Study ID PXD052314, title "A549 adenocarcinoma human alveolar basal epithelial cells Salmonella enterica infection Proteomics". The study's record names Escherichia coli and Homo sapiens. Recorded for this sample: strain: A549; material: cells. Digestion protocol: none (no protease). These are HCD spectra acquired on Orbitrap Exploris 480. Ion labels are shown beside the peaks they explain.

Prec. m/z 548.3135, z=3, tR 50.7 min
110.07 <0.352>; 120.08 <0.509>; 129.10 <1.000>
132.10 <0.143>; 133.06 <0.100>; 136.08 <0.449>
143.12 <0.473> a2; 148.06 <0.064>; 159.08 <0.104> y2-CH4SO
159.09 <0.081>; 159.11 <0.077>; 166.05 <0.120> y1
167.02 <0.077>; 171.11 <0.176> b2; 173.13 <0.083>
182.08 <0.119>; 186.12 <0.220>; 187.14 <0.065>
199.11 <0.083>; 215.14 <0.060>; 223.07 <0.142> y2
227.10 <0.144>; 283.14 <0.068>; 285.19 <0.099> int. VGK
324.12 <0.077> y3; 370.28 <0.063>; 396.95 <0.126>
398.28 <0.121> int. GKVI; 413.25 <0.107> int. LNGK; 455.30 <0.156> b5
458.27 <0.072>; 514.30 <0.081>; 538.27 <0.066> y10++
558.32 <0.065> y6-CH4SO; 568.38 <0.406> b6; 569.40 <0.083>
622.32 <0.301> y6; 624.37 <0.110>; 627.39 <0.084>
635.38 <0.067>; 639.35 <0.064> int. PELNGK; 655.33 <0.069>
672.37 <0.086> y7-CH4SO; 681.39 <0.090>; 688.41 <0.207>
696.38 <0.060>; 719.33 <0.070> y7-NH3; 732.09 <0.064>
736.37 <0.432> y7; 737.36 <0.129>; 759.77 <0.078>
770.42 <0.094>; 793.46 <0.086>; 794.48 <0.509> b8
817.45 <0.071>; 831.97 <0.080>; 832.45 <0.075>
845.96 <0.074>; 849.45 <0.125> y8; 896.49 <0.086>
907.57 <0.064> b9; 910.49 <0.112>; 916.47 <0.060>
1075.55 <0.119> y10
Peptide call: AVGKVIPELNGKLTGM[Oxidation] (50%) or AVGKVLPELNGKLTGM[Oxidation] (50%)
Observed mass: 1641.919 Da